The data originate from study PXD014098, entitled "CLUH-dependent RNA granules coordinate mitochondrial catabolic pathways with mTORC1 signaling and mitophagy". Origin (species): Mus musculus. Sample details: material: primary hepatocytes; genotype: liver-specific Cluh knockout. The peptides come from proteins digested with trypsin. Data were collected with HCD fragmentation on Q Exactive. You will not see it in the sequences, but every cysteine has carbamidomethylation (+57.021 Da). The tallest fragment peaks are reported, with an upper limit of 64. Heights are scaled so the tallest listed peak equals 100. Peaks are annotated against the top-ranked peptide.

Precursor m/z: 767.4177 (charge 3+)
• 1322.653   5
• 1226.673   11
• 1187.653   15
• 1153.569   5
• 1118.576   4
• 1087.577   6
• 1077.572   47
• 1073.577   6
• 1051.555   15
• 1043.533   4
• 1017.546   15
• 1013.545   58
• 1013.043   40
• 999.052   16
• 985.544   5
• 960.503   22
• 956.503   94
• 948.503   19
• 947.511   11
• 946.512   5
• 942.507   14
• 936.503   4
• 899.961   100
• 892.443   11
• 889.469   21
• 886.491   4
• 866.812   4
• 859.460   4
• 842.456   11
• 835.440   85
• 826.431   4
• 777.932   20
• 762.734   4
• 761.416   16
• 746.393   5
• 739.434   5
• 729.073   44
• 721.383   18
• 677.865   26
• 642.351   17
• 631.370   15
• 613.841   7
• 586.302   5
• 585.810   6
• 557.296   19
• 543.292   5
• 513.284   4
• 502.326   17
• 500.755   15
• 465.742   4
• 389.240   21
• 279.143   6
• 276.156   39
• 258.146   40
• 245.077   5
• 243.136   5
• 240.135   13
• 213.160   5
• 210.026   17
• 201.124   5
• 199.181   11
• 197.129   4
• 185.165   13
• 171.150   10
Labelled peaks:
276.156  y2
389.240  y3
502.326  y4
631.370  y5
746.393  y6
946.512  y8
1017.546  y9
1187.653  y11
729.073  y19+++
279.143  b4++
500.755  b8++
557.296  b9++
585.810  b10++
642.351  b11++
677.865  b12++
721.383  b13++
777.932  b14++
835.440  b15++
899.961  b16++
956.503  b17++
1013.043  b18++
1077.572  b19++
258.146  y2-H2O
842.456  y7-NH3
1153.569  b10-NH3
826.431  b15-H2O++
947.511  b17-H2O++
761.416  precursor-H2O+++
201.124  internal SI
243.136  internal EL
245.077  internal DE
1013.545  b18++ M+1
Putative IDs:
  DRREMLQALGLASIDELIEK (high, 99%)
Mods: none
Calculated mass: 2299.2206 Da
Precursor mass error: +4.6 ppm
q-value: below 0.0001
From protein: Glycine dehydrogenase (decarboxylating), mitochondrial (Gldc, Q91W43)
Position in protein: 79-98
Measured neutral mass: 2299.231 Da